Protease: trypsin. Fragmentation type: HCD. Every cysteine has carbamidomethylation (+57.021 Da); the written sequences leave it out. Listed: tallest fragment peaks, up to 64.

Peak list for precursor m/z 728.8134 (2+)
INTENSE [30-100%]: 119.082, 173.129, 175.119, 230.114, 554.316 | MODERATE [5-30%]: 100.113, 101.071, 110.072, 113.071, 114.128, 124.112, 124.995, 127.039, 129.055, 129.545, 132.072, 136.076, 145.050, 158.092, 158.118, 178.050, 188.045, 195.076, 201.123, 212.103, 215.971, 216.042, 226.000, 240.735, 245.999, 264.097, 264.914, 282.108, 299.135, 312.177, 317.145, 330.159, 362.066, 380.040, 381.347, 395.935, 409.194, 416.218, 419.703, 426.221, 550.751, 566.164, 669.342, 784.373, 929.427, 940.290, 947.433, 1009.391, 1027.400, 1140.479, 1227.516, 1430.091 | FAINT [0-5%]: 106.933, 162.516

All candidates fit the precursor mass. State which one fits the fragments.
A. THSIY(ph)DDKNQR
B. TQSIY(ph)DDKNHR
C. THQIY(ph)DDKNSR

B, TQSIY(ph)DDKNHR. Matches among the b and y ions: 1 for A, 11 for B and 1 for C.

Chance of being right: 0.99
Fragment assignments:
mz,ion
101.071,imm Q
110.072,imm H
136.076,imm Y
158.092,y1-NH3
173.129,internal SI-CO
175.119,y1
201.123,internal SI
212.103,b2-H2O
216.042,imm Y(ph)
230.114,b2
299.135,b3-H2O
312.177,y2
317.145,b3
409.194,y3-NH3
426.221,y3
554.316,y4
669.342,y5
784.373,y6
1009.391,y7-H2O
1027.400,y7
1140.479,y8
1227.516,y9